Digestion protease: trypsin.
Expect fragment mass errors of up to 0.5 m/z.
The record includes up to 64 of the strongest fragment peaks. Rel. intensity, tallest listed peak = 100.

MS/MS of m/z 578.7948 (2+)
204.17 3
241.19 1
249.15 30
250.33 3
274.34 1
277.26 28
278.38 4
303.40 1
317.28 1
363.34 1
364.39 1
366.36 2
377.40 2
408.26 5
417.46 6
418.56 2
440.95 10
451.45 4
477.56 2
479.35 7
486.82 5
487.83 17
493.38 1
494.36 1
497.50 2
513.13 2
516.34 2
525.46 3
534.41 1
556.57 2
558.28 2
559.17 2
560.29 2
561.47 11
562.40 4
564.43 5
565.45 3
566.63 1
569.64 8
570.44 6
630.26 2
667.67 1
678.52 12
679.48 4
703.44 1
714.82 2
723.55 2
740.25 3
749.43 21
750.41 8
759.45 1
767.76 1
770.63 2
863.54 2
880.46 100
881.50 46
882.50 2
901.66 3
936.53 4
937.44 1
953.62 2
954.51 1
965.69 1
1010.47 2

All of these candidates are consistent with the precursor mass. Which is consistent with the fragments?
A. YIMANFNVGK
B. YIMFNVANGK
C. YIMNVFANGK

Select A (YIMANFNVGK). Series b and y, matched ions: 15 for A, 10 for B and 9 for C.

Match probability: 99%
Fragment assignments:
y2+	204.17
y4+	417.46
y5+	564.43
y6+	678.52
y7+	749.43
y8+	880.46
y8++	440.95
y9++	497.50
b2+	277.26
b3+	408.26
b4+	479.35
b6+	740.25
b8+	953.62
b9+	1010.47
b6-NH3+	723.55
b8-NH3+	936.53
a2+	249.15
a4+	451.45
prec-H2O++	569.64
y4+ isotope	418.56
y6+ isotope	679.48
y7+ isotope	750.41
y8+ isotope	881.50
b8-NH3+ isotope	937.44
b8+ isotope	954.51